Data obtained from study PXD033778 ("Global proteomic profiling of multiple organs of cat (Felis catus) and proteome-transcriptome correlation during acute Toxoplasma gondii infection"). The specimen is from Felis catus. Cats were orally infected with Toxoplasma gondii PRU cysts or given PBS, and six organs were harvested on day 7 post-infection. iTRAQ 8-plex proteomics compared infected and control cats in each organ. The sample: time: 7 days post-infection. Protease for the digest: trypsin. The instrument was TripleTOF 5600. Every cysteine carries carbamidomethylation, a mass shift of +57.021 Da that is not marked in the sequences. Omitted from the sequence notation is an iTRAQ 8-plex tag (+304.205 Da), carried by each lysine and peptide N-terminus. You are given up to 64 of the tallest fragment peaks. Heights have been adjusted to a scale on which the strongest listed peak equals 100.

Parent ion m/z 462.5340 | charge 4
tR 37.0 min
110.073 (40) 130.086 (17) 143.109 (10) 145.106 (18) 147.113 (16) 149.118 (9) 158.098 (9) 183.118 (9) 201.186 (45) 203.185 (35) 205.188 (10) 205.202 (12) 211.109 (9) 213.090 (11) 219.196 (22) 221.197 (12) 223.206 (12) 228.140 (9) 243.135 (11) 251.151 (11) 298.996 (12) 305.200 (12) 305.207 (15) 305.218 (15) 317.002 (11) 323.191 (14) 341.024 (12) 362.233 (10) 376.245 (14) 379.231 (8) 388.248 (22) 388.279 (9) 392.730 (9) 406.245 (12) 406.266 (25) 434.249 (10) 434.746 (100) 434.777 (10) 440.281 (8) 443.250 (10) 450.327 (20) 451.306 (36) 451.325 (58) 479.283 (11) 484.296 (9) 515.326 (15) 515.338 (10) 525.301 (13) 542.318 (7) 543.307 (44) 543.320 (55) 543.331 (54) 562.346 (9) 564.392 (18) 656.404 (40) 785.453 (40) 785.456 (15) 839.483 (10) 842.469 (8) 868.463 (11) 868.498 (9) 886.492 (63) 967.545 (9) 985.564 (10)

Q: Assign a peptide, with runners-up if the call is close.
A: THIETVINALK
Confidence in the match: 99%

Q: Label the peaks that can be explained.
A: y1 451.325; y2 564.392; b1 406.266; b2 543.320; b3 656.404; b4 785.453; b5 886.492; b6 985.564; b2-H2O 525.301; b5-H2O 868.498; b5-H2O(2+) 434.746; b6-H2O 967.545; a2 515.326; int(IE) 243.135; int(HI) 251.151; int(IETV) 443.250; Imm-H 110.073

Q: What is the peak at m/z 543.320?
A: The ion at m/z 543.320 is b2, corresponding to the first 2 residues (TH), charge 1+.

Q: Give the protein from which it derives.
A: AP-2 complex subunit alpha (AP2A2, A0ABI7W4J1), residues 367 to 377.

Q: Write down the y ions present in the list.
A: y1 and y2.

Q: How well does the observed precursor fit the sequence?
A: That is an error of -3.7 ppm, since the calculated m/z is 462.5357.